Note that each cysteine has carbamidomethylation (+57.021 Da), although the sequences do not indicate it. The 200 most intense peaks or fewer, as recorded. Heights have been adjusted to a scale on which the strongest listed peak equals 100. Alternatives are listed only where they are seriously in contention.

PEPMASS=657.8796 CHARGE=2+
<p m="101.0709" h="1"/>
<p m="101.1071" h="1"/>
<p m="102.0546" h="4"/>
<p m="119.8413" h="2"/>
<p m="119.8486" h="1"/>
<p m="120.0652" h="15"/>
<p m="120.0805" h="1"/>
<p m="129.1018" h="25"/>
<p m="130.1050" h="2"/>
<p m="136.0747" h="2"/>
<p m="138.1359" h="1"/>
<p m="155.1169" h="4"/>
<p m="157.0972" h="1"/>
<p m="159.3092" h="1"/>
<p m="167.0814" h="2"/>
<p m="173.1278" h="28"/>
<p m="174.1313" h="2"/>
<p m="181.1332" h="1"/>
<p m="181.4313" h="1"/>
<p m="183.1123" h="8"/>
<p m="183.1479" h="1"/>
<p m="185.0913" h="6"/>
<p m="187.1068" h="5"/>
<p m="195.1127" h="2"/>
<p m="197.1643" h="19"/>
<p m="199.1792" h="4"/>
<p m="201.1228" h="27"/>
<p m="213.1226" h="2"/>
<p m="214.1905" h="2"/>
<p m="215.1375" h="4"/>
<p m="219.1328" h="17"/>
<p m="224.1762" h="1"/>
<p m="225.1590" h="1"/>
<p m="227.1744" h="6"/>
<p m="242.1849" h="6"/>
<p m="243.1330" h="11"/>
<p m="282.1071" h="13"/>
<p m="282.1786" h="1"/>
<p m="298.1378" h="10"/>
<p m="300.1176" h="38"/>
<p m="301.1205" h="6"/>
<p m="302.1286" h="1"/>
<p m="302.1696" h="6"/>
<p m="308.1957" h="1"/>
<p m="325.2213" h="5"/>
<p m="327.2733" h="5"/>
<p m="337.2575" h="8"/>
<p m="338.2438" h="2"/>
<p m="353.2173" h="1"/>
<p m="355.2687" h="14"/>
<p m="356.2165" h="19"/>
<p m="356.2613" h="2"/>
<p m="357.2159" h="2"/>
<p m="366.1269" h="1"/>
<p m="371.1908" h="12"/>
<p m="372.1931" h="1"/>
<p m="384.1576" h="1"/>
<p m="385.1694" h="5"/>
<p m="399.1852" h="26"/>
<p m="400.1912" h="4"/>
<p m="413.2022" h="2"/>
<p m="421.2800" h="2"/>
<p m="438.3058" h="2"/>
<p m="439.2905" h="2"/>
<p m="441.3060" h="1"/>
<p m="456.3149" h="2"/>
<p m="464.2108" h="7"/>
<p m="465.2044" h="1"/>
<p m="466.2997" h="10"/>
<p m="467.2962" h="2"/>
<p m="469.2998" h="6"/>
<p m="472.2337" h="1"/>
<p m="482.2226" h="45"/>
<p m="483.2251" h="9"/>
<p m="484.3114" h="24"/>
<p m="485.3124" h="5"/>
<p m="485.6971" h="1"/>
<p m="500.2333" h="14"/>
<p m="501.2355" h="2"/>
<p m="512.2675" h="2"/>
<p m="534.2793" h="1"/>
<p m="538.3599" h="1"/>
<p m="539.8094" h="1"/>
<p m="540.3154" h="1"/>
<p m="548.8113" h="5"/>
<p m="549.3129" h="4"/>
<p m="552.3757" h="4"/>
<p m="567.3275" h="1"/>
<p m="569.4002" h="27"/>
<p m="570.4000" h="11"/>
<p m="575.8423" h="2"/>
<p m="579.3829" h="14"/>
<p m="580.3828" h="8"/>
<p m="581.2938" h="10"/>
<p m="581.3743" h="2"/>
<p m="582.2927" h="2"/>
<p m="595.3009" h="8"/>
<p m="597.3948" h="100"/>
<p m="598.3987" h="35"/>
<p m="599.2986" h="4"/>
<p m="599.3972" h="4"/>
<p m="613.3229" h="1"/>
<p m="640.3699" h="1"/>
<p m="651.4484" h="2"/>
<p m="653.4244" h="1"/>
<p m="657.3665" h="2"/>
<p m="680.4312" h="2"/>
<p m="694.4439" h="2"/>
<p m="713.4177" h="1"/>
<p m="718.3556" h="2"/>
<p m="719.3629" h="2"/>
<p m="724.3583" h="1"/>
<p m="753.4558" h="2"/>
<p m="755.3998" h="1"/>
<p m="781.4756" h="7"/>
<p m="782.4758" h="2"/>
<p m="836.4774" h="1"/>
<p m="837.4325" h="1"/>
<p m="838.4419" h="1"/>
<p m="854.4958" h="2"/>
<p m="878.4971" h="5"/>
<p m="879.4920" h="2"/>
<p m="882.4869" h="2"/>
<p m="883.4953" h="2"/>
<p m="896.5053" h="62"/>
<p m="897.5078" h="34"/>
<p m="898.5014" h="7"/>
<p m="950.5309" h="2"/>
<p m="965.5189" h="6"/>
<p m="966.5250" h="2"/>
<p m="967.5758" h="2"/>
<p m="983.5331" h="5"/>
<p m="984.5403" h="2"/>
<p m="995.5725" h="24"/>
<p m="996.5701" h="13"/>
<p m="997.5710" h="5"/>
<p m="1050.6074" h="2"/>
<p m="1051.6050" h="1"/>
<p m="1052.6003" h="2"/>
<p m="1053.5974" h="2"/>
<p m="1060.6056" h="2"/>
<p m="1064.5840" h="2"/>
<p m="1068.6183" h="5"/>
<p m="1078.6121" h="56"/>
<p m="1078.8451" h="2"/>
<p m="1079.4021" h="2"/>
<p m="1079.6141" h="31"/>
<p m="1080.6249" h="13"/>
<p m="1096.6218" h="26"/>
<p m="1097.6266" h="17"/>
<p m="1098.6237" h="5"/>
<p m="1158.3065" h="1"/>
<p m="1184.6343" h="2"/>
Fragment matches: 120.0652 is y1 +T | 219.1328 is y2 +V | 534.2793 is y5 +DVT | 718.3556 is y7 +PS | 242.1849 is b2 +KL | 355.2687 is b3 +L | 484.3114 is b4 +E | 597.3948 is b5 +I | 694.4439 is b6 +P | 781.4756 is b7 +S | 896.5053 is b8 +D | 995.5725 is b9 +V | 1096.6218 is b10 +T | 548.8113 is b10(2+) | 102.0546 is y1-18 | 201.1228 is y2-18 | 302.1696 is y3-18 | 224.1762 is b2-18 | 225.1590 is b2-17 | 337.2575 is b3-18 | 338.2438 is b3-17 | 466.2997 is b4-18 | 579.3829 is b5-18 | 878.4971 is b8-18 | 1078.6121 is b10-18 | 539.8094 is b10-18(2+) | 101.1071 is a1 | 214.1905 is a2 | 327.2733 is a3 | 456.3149 is a4 | 569.4002 is a5 | 967.5758 is a9 | 1068.6183 is a10 | 157.0972 is PS-28 internal | 167.0814 is PS-18 internal | 185.0913 is PS internal | 199.1792 is LL-28 internal | 215.1375 is LE-28 internal | 227.1744 is LL internal | 243.1330 is LE internal | 282.1071 is PSD-18 internal | 300.1176 is PSD internal | 356.2165 is LLE internal | 399.1852 is PSDV internal | 413.2022 is IPSD internal | 469.2998 is LLEI internal | 500.2333 is PSDVT internal | 599.2986 is PSDVTV internal | 301.1205 is PSD internal+i | 400.1912 is PSDV internal+i | 485.3124 is b4+i | 501.2355 is PSDVT internal+i | 540.3154 is b10-18(2+)+i | 549.3129 is b10(2+)+i | 570.4000 is a5+i | 580.3828 is b5-18+i | 598.3987 is b5+i | 599.3972 is b5+2i | 719.3629 is y7+i | 782.4758 is b7+i | 897.5078 is b8+i | 996.5701 is b9+i | 997.5710 is b9+2i | 1079.6141 is b10-18+i | 1080.6249 is b10-18+2i | 1097.6266 is b10+i | 1098.6237 is b10+2i
Possible identities:
#1 KLLEIPSDVTVT (0.99)
Modifications: none; Chemical formula: C59H103N13O20; Bond coverage: 10 of 11; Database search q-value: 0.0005; Source protein: Large ribosomal subunit protein uL6 (rplF, P46898); Protein positions: 7-18; Stretches of unproven order: K1-L2

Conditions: Sample: Bacillus subtilis subsp. subtilis str. 168. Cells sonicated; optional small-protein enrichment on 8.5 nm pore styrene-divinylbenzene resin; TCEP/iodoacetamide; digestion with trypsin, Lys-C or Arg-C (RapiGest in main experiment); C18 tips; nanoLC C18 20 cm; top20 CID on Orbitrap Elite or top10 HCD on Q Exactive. The sample: strain: 168 trp+; material: cells (intracellular proteins); extract: Lys-C digest; method: Q Exactive, HCD. Digestion was done with trypsin. The data were collected using HCD fragmentation.